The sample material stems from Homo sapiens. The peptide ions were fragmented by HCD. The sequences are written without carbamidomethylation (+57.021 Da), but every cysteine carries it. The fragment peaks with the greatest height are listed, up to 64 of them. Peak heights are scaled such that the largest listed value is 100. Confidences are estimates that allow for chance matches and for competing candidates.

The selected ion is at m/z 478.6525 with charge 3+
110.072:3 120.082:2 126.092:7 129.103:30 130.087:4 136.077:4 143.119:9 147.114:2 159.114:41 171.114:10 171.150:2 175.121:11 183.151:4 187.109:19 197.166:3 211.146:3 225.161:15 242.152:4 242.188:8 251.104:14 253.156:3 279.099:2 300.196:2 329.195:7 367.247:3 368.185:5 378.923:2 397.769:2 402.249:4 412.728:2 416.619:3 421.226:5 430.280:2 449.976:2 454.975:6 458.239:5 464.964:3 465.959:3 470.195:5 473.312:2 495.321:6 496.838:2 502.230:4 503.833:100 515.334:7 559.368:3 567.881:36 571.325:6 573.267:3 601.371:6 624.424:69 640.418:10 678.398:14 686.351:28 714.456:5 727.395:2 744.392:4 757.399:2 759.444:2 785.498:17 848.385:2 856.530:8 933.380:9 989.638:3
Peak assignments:
m/z 175.121: y1 +R
m/z 430.280: y4 +LAA
m/z 640.418: y6 +PI
m/z 503.833: y9²⁺ +PLR
m/z 567.881: y10²⁺ +K
m/z 378.923: y10³⁺
m/z 624.424: y11²⁺ +L
m/z 416.619: y11³⁺
m/z 187.109: b2 +SV
m/z 300.196: b3 +L
m/z 397.769: b7²⁺
m/z 989.638: y9-NH3
m/z 495.321: y9-NH3²⁺
m/z 559.368: y10-NH3²⁺
m/z 159.114: a2
m/z 183.151: internal PL-CO
m/z 211.146: internal PL
m/z 242.188: internal LK
m/z 367.247: internal PLR
Shortlist:
- SVLKPLRPILAAR [0.99]
Modifications: none
Matched intensity: 53%
Backbone bonds with an ion: 6 of 12
Species: Homo sapiens
Order taken from the database: S1-V2, P5-R7, P8-I9, L10-A12